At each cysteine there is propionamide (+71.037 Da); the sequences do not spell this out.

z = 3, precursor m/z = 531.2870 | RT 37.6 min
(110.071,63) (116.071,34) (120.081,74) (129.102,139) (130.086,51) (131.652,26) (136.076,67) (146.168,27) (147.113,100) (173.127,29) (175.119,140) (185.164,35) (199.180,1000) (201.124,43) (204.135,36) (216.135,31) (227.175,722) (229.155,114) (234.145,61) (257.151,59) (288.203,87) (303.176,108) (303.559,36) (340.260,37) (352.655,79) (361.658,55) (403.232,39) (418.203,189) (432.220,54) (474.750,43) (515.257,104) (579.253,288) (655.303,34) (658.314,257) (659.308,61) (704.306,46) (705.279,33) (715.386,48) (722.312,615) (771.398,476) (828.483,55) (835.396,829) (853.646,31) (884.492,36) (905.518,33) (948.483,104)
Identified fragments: -
Plausible peptides: unidentified

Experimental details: The specimen is from Bos taurus. Experimental condition: strain: German Holstein; material: kidney cortex and medulla; medium: total mixed ration, 15% crude protein. Cleaved with trypsin. Run on Q Exactive HF.